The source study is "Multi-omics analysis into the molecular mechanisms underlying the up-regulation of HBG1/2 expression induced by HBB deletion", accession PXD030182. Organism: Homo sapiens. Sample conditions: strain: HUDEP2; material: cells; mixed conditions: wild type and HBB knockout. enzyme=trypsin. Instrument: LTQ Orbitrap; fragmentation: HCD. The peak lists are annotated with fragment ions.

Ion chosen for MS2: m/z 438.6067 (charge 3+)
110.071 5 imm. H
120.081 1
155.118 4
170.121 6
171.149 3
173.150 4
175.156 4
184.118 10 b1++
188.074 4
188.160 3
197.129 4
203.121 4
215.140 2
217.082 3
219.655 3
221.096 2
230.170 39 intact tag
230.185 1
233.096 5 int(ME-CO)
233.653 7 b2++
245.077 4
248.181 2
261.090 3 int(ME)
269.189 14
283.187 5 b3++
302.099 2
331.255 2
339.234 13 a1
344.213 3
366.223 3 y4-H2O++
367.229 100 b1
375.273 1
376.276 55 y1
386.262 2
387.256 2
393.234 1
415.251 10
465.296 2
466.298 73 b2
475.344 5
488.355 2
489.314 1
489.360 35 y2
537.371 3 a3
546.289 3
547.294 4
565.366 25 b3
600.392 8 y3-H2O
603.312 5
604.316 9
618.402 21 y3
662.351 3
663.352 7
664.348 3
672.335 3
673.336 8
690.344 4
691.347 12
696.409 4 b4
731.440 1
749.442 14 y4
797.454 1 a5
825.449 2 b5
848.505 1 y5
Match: [TMT6plex]-HVVMELK[TMT6plex] [confident, 99%]
Mass error: +3.0 ppm
Explained intensity: 72%
Bond coverage: 6 of 6
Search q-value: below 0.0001
Source protein: Kinetochore-associated protein 1 (KNTC1, P50748)
Organism: Homo sapiens
Observed mass: 1312.798 Da